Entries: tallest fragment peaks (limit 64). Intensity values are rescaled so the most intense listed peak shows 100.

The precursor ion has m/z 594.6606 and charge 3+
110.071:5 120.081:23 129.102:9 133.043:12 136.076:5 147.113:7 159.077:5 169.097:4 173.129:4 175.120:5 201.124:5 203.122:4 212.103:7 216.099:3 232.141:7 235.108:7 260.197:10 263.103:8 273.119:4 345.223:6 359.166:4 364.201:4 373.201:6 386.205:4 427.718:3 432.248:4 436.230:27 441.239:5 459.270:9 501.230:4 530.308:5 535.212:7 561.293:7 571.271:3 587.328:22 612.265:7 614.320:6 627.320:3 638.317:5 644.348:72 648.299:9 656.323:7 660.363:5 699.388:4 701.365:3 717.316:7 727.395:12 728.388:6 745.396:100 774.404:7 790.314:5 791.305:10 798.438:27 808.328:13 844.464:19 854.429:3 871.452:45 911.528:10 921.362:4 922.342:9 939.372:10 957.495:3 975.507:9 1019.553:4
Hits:
  VKGDVDLALPNVEGDLK	99%
Elemental formula: C78H132N20O27 | Calculated mass: 1780.9571 Da | Error: +1.6 ppm | Protein match: AHNAK nucleoprotein (Ahnak, E9Q616) | Residues: 4251-4267 | Species: Mus musculus | Measured neutral mass: 1780.960 Da | Stretches of unproven order: V1-D6, G14-D15
Fragment matches:
| m/z | ion |
|---|---|
| 147.113 | y1 |
| 260.197 | y2 |
| 432.248 | y4 |
| 561.293 | y5 |
| 660.363 | y6 |
| 774.404 | y7 |
| 871.452 | y8 |
| 436.230 | y8++ |
| 614.320 | b6 |
| 727.395 | b7 |
| 364.201 | b7++ |
| 798.438 | b8 |
| 911.528 | b9 |
| 129.102 | y1-H2O |
| 854.429 | y8-NH3 |
| 427.718 | y8-NH3++ |
| 612.265 | internal PNVEGD |

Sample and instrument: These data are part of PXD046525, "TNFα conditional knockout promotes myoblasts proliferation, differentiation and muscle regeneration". Species of origin: Mus musculus. Sample conditions: material: primary myoblasts; genotype: floxed control (Tnf flox); time: 2 days differentiation; extract: nuclear protein fraction. The proteins underwent trypsin digestion. Note that the data were acquired on Orbitrap Exploris 480 with HCD fragmentation.